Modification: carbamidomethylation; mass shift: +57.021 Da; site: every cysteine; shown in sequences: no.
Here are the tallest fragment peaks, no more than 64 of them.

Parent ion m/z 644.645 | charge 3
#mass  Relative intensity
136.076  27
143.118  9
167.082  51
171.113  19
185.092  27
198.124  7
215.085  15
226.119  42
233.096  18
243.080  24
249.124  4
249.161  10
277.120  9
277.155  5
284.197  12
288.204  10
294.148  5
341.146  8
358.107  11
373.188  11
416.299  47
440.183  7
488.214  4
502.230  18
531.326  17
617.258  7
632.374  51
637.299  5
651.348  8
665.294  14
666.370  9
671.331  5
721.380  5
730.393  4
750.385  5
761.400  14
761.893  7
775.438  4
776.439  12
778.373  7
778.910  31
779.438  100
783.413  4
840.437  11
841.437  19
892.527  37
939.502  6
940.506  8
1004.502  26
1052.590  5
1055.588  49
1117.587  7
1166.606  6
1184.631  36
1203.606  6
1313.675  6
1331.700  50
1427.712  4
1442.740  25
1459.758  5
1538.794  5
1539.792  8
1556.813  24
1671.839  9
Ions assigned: 779.438 = y6; 632.374 = y5; 1331.700 = y10; 1055.588 = y8; 416.299 = y3; 226.119 = internal PQ; 892.527 = y7; 1184.631 = y9; 778.910 = y12^2; 136.076 = immonium Y; 1442.740 = y11-NH3; 243.080 = b2-H2O; 1556.813 = y12; 502.230 = internal PQFE; 233.096 = a2; 531.326 = y4; 665.294 = internal PQFEY; 373.188 = internal PQF; 358.107 = b3-H2O; 249.161 = internal YL-CO; 277.120 = internal FE; 1671.839 = y13; 341.146 = internal DPQ; 1539.792 = y12-NH3; 778.373 = internal PQFEYL; 198.124 = internal PQ-CO; 440.183 = internal FEY; 1538.794 = y12-H2O; 721.380 = y11-H2O^2; 277.155 = internal YL; 1459.758 = y11; 249.124 = internal FT; 488.214 = internal DPQF
ID: EMDPQFEYLFTDLRK
P(correct): 99%
Alternatives: none found
Mods: none
Elemental formula: C88H130N20O27S
Monoisotopic mass: 1930.9135 Da
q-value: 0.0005

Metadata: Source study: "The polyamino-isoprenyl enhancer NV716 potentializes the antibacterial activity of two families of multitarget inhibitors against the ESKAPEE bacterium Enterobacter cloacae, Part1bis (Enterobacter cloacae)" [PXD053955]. Source species: Enterobacter cloacae. Sample conditions: strain: ATCC 23355; material: cell lysate; extract: streptavidin enrichment of click-labelled proteins. The peptides result from digestion with trypsin. Recorded on Q Exactive Plus. Processing: isotope clusters collapsed and converted to charge 1; other peaks left as measured.